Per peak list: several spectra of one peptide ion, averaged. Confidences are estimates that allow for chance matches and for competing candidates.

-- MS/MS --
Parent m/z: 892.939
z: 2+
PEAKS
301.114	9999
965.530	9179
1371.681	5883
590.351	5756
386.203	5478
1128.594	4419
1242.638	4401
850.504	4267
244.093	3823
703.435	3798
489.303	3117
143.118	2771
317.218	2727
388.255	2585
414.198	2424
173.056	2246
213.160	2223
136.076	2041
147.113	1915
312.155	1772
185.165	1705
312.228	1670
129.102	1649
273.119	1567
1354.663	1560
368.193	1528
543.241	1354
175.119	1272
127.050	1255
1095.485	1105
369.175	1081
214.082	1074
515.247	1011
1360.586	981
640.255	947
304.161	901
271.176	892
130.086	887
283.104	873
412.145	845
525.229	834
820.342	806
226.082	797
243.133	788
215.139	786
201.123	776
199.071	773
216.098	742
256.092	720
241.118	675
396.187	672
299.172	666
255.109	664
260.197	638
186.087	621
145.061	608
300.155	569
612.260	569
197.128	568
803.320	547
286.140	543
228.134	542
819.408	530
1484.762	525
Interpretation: N(deam)GAGIENYN(deam)FITTAGLK
Match confidence: very strong, 99%
Elemental formula: C79H121N19O28; Monoisotopic mass: 1783.8628 Da; Intensity explained: 78%; Bonds covered: 15 of 16; Order not fixed by the main ion series: N1-G2
Peak annotations: 129.10 y1-H2O, 130.09 y1-NH3, 136.08 immonium Y, 145.06 a2, 147.11 y1, 173.06 b2, 186.09 int. GAG, 197.13 int. IT-H2O, 215.14 int. IT, 216.10 a3, 226.08 b3-H2O, 243.13 int. IE, 244.09 b3, 260.20 y2, 273.12 a4, 283.10 b4-H2O, 299.17 int. GAGI, 300.16 int. GIE, 301.11 b4, 317.22 y3, 386.20 a5, 388.26 y4, 396.19 b5-H2O, 414.20 b5, 489.30 y5, 515.25 a6, 525.23 b6-H2O, 543.24 b6, 590.35 y6, 640.26 b7-NH3, 703.44 y7, 803.32 b8-NH3, 820.34 b8, 850.50 y8, 965.53 y9, 1128.59 y10, 1242.64 y11, 1354.66 y12-NH3, 1371.68 y12, 1484.76 y13

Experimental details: This sample is of Escherichia coli origin. Fragmentation type: HCD.